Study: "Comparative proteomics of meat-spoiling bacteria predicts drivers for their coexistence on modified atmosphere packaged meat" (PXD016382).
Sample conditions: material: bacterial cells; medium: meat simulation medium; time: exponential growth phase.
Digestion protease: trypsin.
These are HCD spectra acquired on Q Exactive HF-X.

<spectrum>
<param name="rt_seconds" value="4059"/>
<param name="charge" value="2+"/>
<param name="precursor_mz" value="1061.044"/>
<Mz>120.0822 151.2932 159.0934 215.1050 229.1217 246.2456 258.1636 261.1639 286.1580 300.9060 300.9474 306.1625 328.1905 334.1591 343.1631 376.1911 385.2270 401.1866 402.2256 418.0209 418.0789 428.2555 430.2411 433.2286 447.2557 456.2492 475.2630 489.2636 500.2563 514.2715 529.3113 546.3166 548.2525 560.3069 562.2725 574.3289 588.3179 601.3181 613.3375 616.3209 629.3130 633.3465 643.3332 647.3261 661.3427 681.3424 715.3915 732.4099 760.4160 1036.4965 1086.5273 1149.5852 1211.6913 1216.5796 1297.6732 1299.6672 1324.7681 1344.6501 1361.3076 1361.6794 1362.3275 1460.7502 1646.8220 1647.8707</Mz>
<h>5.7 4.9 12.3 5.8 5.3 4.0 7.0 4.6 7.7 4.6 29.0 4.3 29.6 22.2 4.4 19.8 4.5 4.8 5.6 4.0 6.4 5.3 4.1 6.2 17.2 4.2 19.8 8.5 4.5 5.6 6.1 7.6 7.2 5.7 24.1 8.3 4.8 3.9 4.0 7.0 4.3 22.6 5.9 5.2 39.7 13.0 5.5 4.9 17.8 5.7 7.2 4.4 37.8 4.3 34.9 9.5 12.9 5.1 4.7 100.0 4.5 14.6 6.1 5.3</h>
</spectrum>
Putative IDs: {"VDLFWVPDLSEM[+15.9949]LANVEK": "near certain, 99%"}
PTMs: oxidation on M12
Share of listed intensity explained: 65%
Observed mass: 2120.073 Da
Residues the ladder does not order: V1-D2, P7-D8, S10-L13, N15-K18
Labelled peaks: y12 1361.6794, b5 661.3427, y12-CH4SO 1297.6732, b3 328.1905, int DLFW 562.2725, a5 633.3465, int FW 334.1591, b4 475.2630, int DLF 376.1911, b6 760.4160, y13 1460.7502, y12^2+ 681.3424, W immonium 159.0934, y4 489.2636, int WV 286.1580, int LFWV 546.3166, int WV-CO 258.1636, int FWV 433.2286, y14 1646.8220, b5-H2O 643.3332, b2 215.1050, y9 1036.4965, y5 560.3069, F immonium 120.0822, int DL 229.1217, y12-NH3 1344.6501, int LF 261.1639, int NVE 343.1631, y10 1149.5852, int FW-CO 306.1625